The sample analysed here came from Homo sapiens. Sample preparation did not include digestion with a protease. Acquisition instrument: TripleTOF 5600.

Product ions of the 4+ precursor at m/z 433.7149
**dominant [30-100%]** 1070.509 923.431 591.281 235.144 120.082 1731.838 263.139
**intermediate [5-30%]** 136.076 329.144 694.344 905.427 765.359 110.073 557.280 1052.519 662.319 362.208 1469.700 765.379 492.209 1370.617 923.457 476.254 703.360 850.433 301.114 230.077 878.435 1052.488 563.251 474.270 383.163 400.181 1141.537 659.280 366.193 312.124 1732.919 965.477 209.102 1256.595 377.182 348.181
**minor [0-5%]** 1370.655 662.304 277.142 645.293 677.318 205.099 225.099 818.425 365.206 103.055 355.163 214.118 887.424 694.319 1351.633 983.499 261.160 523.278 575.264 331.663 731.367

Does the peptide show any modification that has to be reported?
No, none.

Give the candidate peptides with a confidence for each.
{"VYVNDAFGTAHRAHSS": 0.90}

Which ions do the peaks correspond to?
557.280 -> y5; 694.344 -> y6; 765.379 -> y7; 923.457 -> y9; 1070.509 -> y10; 1141.537 -> y11; 1256.595 -> y12; 1370.617 -> y13; 1469.700 -> y14; 263.139 -> b2; 362.208 -> b3; 476.254 -> b4; 591.281 -> b5; 662.319 -> b6; 383.163 -> y4-H2O; 677.318 -> y6-NH3; 905.427 -> y9-H2O; 1052.488 -> y10-H2O; 645.293 -> b6-NH3; 235.144 -> a2; 1731.838 -> p; 205.099 -> FG internal; 214.118 -> VN internal; 225.099 -> HS internal; 230.077 -> ND internal; 301.114 -> NDA internal; 365.206 -> AHR internal; 377.182 -> YVN internal; 492.209 -> YVND internal; 110.073 -> imm H; 120.082 -> imm F; 136.076 -> imm Y